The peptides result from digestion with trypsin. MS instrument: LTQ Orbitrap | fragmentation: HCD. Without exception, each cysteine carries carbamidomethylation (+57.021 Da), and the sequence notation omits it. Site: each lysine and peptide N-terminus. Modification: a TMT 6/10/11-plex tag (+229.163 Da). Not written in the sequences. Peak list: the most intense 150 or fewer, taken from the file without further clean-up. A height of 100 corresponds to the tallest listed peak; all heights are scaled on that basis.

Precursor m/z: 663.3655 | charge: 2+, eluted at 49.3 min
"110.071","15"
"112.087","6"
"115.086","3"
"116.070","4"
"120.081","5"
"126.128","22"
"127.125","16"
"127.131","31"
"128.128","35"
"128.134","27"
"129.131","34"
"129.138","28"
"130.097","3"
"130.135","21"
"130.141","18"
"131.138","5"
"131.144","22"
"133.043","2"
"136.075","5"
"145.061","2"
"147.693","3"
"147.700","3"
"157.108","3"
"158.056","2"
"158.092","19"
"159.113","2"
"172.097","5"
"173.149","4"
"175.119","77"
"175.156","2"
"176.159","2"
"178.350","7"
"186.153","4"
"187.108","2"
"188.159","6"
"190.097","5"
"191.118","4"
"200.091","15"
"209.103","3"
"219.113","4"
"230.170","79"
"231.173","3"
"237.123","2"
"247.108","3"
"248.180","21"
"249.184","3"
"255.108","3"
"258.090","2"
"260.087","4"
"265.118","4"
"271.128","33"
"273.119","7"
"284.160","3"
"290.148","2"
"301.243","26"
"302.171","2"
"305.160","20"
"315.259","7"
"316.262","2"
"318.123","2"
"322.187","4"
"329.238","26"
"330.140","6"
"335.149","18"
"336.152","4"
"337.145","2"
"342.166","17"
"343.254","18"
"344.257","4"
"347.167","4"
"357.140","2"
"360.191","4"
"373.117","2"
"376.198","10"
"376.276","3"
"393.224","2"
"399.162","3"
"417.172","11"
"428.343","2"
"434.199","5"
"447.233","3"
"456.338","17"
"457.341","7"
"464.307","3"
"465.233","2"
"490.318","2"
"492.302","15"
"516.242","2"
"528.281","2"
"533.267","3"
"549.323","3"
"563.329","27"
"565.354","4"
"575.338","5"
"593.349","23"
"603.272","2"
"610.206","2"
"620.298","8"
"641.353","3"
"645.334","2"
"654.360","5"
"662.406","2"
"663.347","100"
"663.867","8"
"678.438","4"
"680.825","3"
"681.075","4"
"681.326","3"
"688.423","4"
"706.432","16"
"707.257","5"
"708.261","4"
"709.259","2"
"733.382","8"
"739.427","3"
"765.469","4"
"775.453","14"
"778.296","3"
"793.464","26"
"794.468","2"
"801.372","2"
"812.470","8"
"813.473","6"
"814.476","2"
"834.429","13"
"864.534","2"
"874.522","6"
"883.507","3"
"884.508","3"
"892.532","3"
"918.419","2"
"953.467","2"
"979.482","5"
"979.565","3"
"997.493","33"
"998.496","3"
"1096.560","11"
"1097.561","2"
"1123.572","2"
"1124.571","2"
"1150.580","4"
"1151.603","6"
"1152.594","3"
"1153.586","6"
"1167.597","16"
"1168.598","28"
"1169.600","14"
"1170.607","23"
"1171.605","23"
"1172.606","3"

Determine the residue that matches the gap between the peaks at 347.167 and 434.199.
A gap of 87.032 fits serine (S), residue mass 87.032.

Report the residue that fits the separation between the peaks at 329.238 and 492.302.
The difference is 163.064, which corresponds to tyrosine (Y), residue mass 163.063.

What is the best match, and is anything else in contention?
* VYTLSVSGDR, 99%

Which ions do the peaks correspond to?
y1 = 175.119 | y2 = 290.148 | y3 = 347.167 | y4 = 434.199 | y5 = 533.267 | y6 = 620.298 | y7 = 733.382 | y8 = 834.429 | y9 = 997.493 | b1 = 329.238 | b2 = 492.302 | b3 = 593.349 | b4 = 706.432 | b5 = 793.464 | b6 = 892.532 | b7 = 979.565 | b9 = 1151.603 | y1-18 = 157.108 | y1-17 = 158.092 | y2-17 = 273.119 | y3-17 = 330.140 | y4-17 = 417.172 | y5-17 = 516.242 | y6-17 = 603.272 | y9-18 = 979.482 | b3-18 = 575.338 | b4-18 = 688.423 | b5-18 = 775.453 | b6-18 = 874.522 | a1 = 301.243 | a2 = 464.307 | a3 = 565.354 | a4 = 678.438 | a5 = 765.469 | a6 = 864.534 | prec-18(2+) = 654.360 | int. SG = 145.061 | int. SV-28 = 159.113 | int. SV = 187.108 | int. YT-28 = 237.123 | int. YT-18 = 247.108 | int. SGD = 260.087 | int. YT = 265.118 | int. TLS-18 = 284.160 | int. TLS = 302.171 | int. YTLS = 465.233 | R-17 immonium = 112.087 | Y immonium = 136.075 | whole tag = 230.170 | reporter = 126.128 | reporter = 127.125 | reporter = 127.131 | reporter = 128.128 | reporter = 128.134 | reporter = 129.131 | reporter = 129.138 | reporter = 130.135 | reporter = 130.141 | reporter = 131.138 | reporter = 131.144 | whole tag isotope = 231.173 | b5 isotope = 794.468 | y9 isotope = 998.496

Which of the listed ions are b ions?
b1, b2, b3, b4, b5, b6, b7 and b9.

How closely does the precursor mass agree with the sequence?
We calculate m/z 663.3668, so the error is -1.9 ppm.